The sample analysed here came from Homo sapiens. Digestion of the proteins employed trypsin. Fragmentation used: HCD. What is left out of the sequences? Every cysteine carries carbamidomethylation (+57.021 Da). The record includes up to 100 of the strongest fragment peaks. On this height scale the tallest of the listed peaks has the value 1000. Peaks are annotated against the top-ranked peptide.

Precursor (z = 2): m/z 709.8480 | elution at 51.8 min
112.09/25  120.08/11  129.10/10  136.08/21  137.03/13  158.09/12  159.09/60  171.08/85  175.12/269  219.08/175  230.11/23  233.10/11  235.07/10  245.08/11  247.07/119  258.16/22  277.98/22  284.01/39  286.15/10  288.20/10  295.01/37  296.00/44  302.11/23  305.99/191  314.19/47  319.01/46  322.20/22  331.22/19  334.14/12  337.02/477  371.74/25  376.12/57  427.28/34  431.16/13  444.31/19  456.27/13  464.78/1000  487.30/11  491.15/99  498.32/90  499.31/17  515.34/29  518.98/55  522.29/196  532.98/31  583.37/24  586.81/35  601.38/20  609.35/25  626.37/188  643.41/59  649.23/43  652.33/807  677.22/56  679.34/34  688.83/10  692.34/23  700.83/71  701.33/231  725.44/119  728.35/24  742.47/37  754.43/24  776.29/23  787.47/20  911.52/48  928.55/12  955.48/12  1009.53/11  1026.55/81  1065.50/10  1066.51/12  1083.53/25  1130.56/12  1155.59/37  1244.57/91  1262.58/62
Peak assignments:
175.12 → y1 +R
331.22 → y2 +R
444.31 → y3 +I
515.34 → y4 +A
643.41 → y5 +Q
322.20 → y5²⁺
742.47 → y6 +V
371.74 → y6²⁺
928.55 → y7 +W
464.78 → y7²⁺
522.29 → y8²⁺ +D
586.81 → y9²⁺ +E
652.33 → y10²⁺ +M
247.07 → b2 +DM
376.12 → b3 +E
491.15 → b4 +D
677.22 → b5 +W
776.29 → b6 +V
1244.57 → b10
158.09 → y1-NH3
314.19 → y2-NH3
427.28 → y3-NH3
498.32 → y4-NH3
626.37 → y5-NH3
725.44 → y6-NH3
911.52 → y7-NH3
456.27 → y7-NH3²⁺
1026.55 → y8-NH3
1155.59 → y9-NH3
219.08 → a2
649.23 → a5
700.83 → precursor-H2O²⁺
701.33 → precursor-NH3²⁺
245.08 → int(ED)
258.16 → int(WV-CO)
286.15 → int(WV)
302.11 → int(DW)
431.16 → int(EDW)
112.09 → immonium R-NH3
159.09 → immonium W
Rank 1: DMEDWVQAIRR
Reliability: confident, 99%
Monoisotopic mass: 1417.6772 Da
Bond coverage: 10 of 10
From protein: Rho GTPase-activating protein 22 (ARHGAP22, Q7Z5H3)
Order not fixed by the main ion series: none